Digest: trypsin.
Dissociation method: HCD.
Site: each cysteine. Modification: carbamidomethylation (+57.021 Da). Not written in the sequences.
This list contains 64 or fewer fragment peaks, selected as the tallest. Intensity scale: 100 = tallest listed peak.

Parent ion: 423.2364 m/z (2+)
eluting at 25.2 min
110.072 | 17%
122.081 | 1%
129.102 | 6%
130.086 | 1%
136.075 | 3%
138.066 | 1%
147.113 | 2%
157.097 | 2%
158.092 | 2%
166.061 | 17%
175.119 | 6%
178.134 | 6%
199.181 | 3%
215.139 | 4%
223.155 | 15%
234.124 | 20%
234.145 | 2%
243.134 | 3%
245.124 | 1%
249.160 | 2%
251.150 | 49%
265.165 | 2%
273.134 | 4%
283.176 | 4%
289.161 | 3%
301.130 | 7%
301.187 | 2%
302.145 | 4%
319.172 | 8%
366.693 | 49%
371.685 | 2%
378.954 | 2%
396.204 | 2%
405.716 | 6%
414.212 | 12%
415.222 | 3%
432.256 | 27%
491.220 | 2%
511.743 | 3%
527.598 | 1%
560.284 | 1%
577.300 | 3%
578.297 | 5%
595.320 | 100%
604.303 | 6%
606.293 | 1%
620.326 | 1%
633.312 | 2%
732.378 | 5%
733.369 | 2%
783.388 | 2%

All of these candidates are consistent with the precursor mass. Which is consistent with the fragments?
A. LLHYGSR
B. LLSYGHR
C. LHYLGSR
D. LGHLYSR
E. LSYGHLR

C, namely LHYLGSR. Matched b and y fragment ions: 4 for A, 3 for B, 8 for C, 3 for D and 3 for E.

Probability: 99%
Peak identities:
m/z 110.072: immonium H
m/z 136.075: immonium Y
m/z 158.092: y1-NH3
m/z 175.119: y1
m/z 223.155: a2
m/z 245.124: y2-NH3
m/z 251.150: b2
m/z 273.134: int. HY-CO
m/z 289.161: y5-H2O^2
m/z 301.130: int. HY
m/z 302.145: y3-NH3
m/z 319.172: y3
m/z 366.693: y6^2
m/z 396.204: b3-H2O
m/z 414.212: b3
m/z 432.256: y4
m/z 578.297: y5-NH3
m/z 595.320: y5
m/z 732.378: y6